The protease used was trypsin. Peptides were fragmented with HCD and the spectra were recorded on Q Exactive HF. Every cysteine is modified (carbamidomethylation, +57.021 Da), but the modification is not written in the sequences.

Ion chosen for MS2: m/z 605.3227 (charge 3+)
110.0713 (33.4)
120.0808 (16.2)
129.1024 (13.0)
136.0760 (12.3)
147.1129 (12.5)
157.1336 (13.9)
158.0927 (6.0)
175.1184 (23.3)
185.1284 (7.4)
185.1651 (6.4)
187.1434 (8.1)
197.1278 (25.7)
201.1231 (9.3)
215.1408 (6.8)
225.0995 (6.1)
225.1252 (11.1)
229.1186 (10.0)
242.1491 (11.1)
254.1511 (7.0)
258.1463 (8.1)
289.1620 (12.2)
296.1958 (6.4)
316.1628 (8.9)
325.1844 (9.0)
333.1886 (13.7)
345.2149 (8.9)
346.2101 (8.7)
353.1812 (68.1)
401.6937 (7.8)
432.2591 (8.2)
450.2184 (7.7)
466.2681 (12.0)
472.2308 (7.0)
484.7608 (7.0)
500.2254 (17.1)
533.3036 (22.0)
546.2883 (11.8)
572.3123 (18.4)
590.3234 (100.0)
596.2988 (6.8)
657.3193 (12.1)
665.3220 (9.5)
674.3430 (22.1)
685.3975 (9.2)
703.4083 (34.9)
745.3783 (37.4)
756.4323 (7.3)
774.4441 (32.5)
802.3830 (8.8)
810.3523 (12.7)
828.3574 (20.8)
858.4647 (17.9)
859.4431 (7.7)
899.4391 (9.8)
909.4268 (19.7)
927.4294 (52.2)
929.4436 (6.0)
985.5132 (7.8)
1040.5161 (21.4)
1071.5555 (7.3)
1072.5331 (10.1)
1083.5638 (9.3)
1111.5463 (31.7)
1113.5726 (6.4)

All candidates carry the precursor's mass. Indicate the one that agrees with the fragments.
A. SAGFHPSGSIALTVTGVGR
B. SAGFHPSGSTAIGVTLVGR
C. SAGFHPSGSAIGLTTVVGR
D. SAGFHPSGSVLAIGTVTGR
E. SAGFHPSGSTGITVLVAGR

The answer is D.

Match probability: 99%
Annotation: y6 = 590.3234; b10 = 927.4294; y7 = 703.4083; imm. H = 110.0713; y8 = 774.4441; b12 = 1111.5463; y1 = 175.1184; y5 = 533.3036; b11 = 1040.5161; b9 = 828.3574; b10-H2O = 909.4268; y6-H2O = 572.3123; b5 = 500.2254; imm. F = 120.0808; int. LA-CO = 157.1336; y3 = 333.1886; b9-H2O = 810.3523; int. AIG = 242.1491; a10 = 899.4391; int. TV = 201.1231; y7-H2O = 685.3975; y3-NH3 = 316.1628; y4 = 432.2591; y5-H2O(2+) = 258.1463; int. LA = 185.1284; y8-H2O = 756.4323; a5 = 472.2308; y1-NH3 = 158.0927